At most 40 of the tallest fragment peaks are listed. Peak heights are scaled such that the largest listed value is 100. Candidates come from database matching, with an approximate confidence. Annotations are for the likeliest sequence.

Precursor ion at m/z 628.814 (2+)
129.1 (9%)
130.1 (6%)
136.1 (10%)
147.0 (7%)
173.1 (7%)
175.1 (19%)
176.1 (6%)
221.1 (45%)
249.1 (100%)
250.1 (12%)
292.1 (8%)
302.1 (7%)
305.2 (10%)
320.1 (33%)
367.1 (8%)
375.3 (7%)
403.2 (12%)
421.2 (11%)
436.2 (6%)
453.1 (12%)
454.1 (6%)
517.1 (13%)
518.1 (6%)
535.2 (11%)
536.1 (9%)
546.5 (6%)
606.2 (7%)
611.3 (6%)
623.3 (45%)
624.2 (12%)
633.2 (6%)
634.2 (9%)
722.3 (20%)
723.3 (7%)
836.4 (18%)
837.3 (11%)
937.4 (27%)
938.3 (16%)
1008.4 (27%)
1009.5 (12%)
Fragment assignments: 175.1 y1, 221.1 a2, 249.1 b2, 292.1 a3, 302.1 b3-H2O, 305.2 y2-NH3, 320.1 b3, 421.2 b4, 436.2 y3-NH3, 453.1 y3, 517.1 b5-H2O, 535.2 b5, 623.3 y5, 624.2 y5 isotope, 634.2 b6, 722.3 y6, 723.3 y6 isotope, 836.4 y7, 837.3 y7 isotope, 937.4 y8, 938.3 y8 isotope, 1008.4 y9, 1009.5 y9 isotope
Matches:
1. [-17.0265]-QHATNVGIMFR, probability 0.99
Chemical formula: C55H85N17O15S
Monoisotopic mass: 1255.6132 Da
Explained intensity: 79%
Protein match: Fumarylacetoacetase (Fah, P35505)
Order not shown by the fragments: Q1-H2, G7-I8, M9-F10

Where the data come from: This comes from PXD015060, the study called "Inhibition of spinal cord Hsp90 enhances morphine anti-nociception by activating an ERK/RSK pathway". Sample: Mus musculus. Recorded for this sample: material: spinal cord lysate; extract: SDS-PAGE gel slice, in-gel trypsin digest. Acquisition instrument: Orbitrap Fusion Lumos. Fragments were measured at unit resolution, so match them within 0.5 m/z.